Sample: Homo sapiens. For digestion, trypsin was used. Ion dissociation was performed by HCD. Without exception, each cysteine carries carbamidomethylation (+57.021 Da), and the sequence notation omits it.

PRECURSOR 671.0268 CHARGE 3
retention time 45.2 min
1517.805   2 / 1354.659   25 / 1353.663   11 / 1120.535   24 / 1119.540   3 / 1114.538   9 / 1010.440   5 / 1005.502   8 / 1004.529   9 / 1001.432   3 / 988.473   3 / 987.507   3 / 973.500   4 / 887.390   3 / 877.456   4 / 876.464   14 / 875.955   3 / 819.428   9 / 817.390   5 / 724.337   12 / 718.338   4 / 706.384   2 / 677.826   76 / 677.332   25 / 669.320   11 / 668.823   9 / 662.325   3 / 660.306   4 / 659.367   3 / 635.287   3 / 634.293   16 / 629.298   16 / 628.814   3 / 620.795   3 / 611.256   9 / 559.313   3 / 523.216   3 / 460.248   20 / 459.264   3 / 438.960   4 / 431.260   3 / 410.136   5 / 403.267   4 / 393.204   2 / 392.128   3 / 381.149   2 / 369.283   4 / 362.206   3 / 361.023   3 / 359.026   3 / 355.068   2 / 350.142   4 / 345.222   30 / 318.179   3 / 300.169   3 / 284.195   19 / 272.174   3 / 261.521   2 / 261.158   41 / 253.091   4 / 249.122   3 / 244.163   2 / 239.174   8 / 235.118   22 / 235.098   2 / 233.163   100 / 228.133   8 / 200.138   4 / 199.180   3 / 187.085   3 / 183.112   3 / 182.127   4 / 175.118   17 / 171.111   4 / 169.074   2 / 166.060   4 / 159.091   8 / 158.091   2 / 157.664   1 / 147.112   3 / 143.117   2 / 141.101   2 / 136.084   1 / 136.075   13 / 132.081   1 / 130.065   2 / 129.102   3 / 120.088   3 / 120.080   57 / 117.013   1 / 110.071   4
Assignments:
175.118	y1 +R
345.222	y3 +GI
460.248	y4 +N[+0.9840]
559.313	y5 +V
706.384	y6 +F
877.456	y8 +GN
1005.502	y9 +Q
1120.535	y10 +D
629.298	y11(2+) +H
1354.659	y12 +P
677.826	y12(2+)
819.428	y15(2+) +GLI
875.955	y16(2+) +I
261.158	b2 +IF
431.260	b4 +IG
158.091	y1-NH3
988.473	y9-NH3
620.795	y11-NH3(2+)
668.823	y12-H2O(2+)
669.320	y12-NH3(2+)
233.163	a2
403.267	a4
143.117	int. IG-CO
171.111	int. IG
235.118	int. PH
253.091	int. HD
284.195	int. IGL
318.179	int. FIG
350.142	int. PHD
381.149	int. HDQ
110.071	imm. H
120.080	imm. F
Best match: IFIGLIPHDQGNFVN[+0.9840]GIR - 99%
Modified residues: deamidation on N15; Calculated monoisotopic mass: 2010.0687 Da; Bond coverage: 13 of 17; Taxon: Homo sapiens; Observed mass: 2010.059 Da; Stretches of unproven order: I1-F2, G11-N12, G16-I17